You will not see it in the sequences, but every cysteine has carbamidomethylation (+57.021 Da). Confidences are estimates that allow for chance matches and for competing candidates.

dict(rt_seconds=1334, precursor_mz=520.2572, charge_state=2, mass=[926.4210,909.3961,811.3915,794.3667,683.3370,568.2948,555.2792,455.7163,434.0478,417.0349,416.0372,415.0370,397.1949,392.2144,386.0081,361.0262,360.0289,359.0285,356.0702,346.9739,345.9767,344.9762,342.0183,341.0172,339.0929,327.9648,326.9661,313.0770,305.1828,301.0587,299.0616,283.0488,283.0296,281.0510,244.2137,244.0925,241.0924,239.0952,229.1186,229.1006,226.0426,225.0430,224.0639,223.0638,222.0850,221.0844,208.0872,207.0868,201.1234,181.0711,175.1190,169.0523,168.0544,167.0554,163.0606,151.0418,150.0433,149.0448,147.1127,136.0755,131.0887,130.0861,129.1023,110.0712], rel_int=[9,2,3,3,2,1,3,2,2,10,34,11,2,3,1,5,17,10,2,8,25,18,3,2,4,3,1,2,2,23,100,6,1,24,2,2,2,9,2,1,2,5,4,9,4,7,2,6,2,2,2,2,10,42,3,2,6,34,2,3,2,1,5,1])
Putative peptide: IDQQYSGTK, probability 90%
PTMs: none | Formula: C44H70N12O17 | Mass error: +1.6 ppm | Source protein: Coronin (EHI_083590, C4M943) | Location: 21-29 | Protein's organism: Entamoeba histolytica
Marked peaks: {"y1-18": 129.1023, "y1-17": 130.0861, "Y immonium": 136.0755, "y1": 147.1127, "a2": 201.1234, "b2": 229.1186, "y3": 305.1828, "y4": 392.2144, "y7-18^2+": 397.1949, "y5": 555.2792, "y6": 683.3370, "y7-17": 794.3667, "y7": 811.3915, "y8-17": 909.3961, "y8": 926.4210}

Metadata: The sample is from Entamoeba histolytica HM-1:IMSS. Sample details: strain: HM-1:IMSS; material: trophozoites; genotype: empty vector (pEhEx-HA mock); treatment: DSP crosslinking; medium: BIS medium; extract: anti-HA co-immunoprecipitation eluate. Enzyme used for proteolysis: trypsin. Instrument | Orbitrap Fusion Lumos.